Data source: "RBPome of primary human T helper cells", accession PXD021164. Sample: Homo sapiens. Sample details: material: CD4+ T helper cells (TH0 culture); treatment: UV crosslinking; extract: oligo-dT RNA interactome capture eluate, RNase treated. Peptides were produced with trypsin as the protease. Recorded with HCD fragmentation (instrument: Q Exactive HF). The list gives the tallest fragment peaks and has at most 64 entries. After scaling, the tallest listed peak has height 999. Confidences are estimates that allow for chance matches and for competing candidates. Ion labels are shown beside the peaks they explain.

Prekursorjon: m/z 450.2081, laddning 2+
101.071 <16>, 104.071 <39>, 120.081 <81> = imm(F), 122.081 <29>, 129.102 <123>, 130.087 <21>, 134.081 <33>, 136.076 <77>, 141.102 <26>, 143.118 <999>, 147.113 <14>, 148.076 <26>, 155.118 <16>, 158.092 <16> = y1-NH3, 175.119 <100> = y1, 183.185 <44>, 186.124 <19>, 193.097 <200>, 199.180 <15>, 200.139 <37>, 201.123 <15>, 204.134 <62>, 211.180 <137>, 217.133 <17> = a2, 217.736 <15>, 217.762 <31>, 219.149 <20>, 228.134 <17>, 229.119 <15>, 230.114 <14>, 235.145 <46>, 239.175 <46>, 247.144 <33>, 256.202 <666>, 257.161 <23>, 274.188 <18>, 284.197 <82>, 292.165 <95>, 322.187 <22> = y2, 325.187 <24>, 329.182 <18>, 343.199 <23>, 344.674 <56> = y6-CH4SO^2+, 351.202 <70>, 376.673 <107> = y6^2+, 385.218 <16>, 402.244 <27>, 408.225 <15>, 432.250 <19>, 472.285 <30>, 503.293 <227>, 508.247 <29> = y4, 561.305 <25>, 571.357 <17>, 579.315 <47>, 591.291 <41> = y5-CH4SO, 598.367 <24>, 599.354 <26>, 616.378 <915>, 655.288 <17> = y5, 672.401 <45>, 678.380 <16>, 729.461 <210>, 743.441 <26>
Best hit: FPM[Oxidation]GEFR, 90%
Mods: oxidation on M3 | Mass error: +1.0 ppm | From protein: Zinc finger CCCH domain-containing protein 7B (ZC3H7B, Q9UGR2)